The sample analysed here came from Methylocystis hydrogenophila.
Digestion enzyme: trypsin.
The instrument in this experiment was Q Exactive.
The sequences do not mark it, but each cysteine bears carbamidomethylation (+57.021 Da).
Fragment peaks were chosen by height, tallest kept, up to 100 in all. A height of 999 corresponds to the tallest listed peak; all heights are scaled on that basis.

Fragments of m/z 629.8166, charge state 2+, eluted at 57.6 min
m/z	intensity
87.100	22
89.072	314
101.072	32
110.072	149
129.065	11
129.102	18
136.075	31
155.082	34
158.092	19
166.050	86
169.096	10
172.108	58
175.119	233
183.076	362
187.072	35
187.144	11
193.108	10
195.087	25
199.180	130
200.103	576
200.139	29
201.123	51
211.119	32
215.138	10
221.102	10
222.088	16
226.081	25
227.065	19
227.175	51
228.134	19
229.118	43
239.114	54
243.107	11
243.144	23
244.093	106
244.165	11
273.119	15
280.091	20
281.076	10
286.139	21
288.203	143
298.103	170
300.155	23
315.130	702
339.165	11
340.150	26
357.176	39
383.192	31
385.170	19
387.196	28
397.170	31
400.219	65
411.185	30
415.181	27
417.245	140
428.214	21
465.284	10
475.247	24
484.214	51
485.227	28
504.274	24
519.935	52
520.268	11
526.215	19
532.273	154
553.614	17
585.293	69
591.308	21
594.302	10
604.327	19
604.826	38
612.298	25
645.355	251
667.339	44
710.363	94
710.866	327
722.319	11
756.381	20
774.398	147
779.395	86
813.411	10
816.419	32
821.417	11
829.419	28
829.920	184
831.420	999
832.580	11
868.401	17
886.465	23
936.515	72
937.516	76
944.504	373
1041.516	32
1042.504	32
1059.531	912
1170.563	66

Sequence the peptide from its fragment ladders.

The precursor at m/z 629.8166 with charge 2+ has a neutral mass of 1257.619 Da.

y ladder from the C-terminus, baseline water + proton = 19.018:
y1 175.119: +156.101 = R
y2 288.203: +113.084 = L/I
y3 417.245: +129.042 = E
y4 532.273: +115.028 = D
y5 645.355: +113.082 = L/I
y6 774.398: +129.043 = E
y7 831.420: +57.022 = G
y8 944.504: +113.084 = L/I
y9 1059.531: +115.027 = D
Last y ion to whole peptide (MH+): 199.09 = a mass that would fit A + Q

b ions, from the N-terminus, starting at a proton (1.007):
b2 200.103: +199.096 = a mass that would fit A + Q
b3 315.130: +115.027 = D
b4 428.214: +113.084 = L/I

Partial sequence: [199.096 Da]DLGELDELR. Any L could be I.

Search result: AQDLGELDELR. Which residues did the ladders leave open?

199.096: AQ, 199.096 by calculation
Its calculated mass is 1257.620 Da, and the precursor gives 1257.619.

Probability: 99%
Fragment matches: y1 = 175.119 | y2 = 288.203 | y3 = 417.245 | y4 = 532.273 | y5 = 645.355 | y6 = 774.398 | y7 = 831.420 | y8 = 944.504 | y9 = 1059.531 | y10²⁺ = 594.302 | b2 = 200.103 | b3 = 315.130 | b4 = 428.214 | y1-NH3 = 158.092 | y3-NH3 = 400.219 | y6-H2O = 756.381 | y7-H2O = 813.411 | y9-H2O = 1041.516 | y9-NH3 = 1042.504 | y10-NH3 = 1170.563 | y10-H2O²⁺ = 585.293 | b2-NH3 = 183.076 | b3-NH3 = 298.103 | b4-NH3 = 411.185 | a2 = 172.108 | GE internal = 187.072 | DL-CO internal = 201.123 | DL internal = 229.118 | QD internal = 244.093 | DLG internal = 286.139 | LGE internal = 300.155 | QDL internal = 357.176 | DLGE internal = 415.181 | Q immonium = 101.072